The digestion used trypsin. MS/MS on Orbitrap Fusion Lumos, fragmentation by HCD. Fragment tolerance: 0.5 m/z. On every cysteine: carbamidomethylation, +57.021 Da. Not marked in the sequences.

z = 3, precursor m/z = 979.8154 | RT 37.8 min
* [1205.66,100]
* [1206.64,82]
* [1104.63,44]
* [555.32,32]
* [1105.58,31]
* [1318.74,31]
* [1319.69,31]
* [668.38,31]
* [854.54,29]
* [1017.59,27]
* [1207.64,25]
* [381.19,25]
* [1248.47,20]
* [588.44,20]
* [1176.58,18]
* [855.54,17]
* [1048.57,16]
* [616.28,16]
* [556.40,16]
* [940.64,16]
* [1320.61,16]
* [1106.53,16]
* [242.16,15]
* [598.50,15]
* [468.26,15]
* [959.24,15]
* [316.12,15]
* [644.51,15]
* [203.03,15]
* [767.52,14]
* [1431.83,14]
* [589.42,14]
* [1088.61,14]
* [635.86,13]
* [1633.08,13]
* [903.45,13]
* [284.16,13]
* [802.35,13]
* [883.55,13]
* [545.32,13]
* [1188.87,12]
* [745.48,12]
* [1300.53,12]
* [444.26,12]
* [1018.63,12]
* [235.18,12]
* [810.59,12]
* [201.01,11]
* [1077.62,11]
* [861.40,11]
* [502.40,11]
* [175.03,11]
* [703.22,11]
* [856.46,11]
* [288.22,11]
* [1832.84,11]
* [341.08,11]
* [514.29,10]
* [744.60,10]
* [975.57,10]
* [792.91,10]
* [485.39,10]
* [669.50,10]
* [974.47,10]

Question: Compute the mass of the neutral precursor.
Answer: 2936.424 Da; that is (m/z − 1.00728) times 3.

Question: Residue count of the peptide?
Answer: Number of residues: 27.

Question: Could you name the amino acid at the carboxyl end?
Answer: Residue: lysine (K).

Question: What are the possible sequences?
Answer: MAIQTAQTEMAESNLITSYSVISSPHK, confident

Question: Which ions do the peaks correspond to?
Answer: y11+ at 1205.66; y11+ isotope at 1206.64; y10+ at 1104.63; y5+ at 555.32; y12+ at 1318.74; y12+ isotope at 1319.69; y6+ at 668.38; y8+ at 854.54; y9+ at 1017.59; y3+ at 381.19; b11+ at 1176.58; y8+ isotope at 855.54; b6+ at 616.28; y5+ isotope at 556.40; y4+ at 468.26; b3+ at 316.12; b2+ at 203.03; y7+ at 767.52; y13+ at 1431.83; y20-H2O++ or b10-NH3+ at 1088.61; y2+ at 284.16; b5+ at 545.32; b4+ at 444.26; y9+ isotope at 1018.63; b15++ at 810.59; a2+ at 175.03; a3+ at 288.22; y17+ at 1832.84; y6+ isotope at 669.50; b9+ at 974.47

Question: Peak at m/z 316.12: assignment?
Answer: The peak at m/z 316.12 belongs to b3+, i.e. the first 3 residues (MAI), charge 1+.

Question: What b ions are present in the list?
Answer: b2, b3, b4, b5, b6, b9, b11 and b15.

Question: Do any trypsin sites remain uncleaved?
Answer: No site was missed.

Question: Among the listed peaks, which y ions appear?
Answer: y2, y3, y4, y5, y6, y7, y8, y9, y10, y11, y12, y13 and y17.